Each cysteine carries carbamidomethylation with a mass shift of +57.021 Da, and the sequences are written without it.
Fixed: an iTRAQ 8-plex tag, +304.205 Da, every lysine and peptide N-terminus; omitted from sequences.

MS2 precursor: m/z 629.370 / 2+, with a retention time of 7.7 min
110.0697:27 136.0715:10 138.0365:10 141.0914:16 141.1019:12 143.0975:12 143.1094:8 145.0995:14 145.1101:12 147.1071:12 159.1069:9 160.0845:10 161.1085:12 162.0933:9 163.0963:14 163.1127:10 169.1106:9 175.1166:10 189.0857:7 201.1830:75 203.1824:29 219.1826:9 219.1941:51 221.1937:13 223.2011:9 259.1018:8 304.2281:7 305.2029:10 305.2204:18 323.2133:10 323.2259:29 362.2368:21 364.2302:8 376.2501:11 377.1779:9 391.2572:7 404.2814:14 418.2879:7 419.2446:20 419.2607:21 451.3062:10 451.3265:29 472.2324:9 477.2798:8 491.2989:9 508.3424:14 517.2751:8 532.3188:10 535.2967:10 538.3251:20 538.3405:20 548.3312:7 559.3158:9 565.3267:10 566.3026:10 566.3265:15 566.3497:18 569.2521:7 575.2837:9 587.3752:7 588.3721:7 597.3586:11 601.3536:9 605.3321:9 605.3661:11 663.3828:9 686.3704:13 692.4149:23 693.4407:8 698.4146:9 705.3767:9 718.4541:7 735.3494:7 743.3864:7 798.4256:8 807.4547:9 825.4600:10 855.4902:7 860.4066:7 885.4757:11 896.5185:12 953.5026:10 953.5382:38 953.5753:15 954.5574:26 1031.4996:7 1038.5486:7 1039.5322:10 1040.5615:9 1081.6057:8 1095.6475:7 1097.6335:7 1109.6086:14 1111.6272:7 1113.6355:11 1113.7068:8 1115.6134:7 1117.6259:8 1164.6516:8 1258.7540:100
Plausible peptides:
1) GGFPSGK (fairly confident)
Chemical formula: C43[13C]14H92N14[15N]2O15; Intensity explained: 11%; Bond coverage: 6 of 6; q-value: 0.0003; Stretches of unproven order: none
Peak annotations: [(451.3265, "y1+"), (419.2607, "b2+"), (362.2368, "b1+"), (538.3251, "a3+"), (566.3265, "b3+"), (508.3424, "y2+"), (896.5185, "y6+"), (663.3828, "b4+"), (391.2572, "a2+")]

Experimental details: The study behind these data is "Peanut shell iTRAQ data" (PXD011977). Material from Arachis hypogaea was analysed. Experimental condition: run type: fraction series; material: shell; extract: high-pH reversed-phase peptide fraction; itraq channels: mixed treatment conditions. The protease used was trypsin. Spectrometer: TripleTOF 5600.